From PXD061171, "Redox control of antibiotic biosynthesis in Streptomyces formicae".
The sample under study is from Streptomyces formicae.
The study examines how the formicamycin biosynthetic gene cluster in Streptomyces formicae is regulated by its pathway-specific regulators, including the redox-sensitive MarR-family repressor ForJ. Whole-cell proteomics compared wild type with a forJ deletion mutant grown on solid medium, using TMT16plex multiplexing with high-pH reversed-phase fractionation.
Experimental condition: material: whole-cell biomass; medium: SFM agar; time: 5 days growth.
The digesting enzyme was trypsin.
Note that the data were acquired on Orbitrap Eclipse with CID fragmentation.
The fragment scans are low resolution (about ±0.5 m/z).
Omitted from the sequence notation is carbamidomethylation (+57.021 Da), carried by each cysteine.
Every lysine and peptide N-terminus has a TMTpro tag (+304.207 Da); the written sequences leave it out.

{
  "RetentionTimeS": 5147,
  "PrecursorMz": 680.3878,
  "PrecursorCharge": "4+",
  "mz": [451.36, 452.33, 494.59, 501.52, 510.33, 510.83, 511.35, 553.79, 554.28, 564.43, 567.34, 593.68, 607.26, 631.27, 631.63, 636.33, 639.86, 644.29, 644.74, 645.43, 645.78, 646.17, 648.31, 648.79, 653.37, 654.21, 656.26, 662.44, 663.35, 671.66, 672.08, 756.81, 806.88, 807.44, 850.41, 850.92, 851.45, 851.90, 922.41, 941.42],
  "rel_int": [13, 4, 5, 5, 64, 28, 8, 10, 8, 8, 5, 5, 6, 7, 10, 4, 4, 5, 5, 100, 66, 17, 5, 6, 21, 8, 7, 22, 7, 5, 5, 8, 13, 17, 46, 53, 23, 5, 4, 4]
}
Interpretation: AYKPLNWMSPPCTLK, 90%
Mass error: +0.1 ppm
Backbone bonds with an ion: 5 of 14
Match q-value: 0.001
Source protein: Endonuclease NucS (nucS, A0A291QGE5)
Protein positions: 43-57
Species: Streptomyces formicae
Assigned peaks: 451.36 -> y1, 452.33 -> y1 iso1, 510.33 -> y6++, 553.79 -> y7++, 564.43 -> y2, 806.88 -> b8++, 850.92 -> b9++, 922.41 -> y5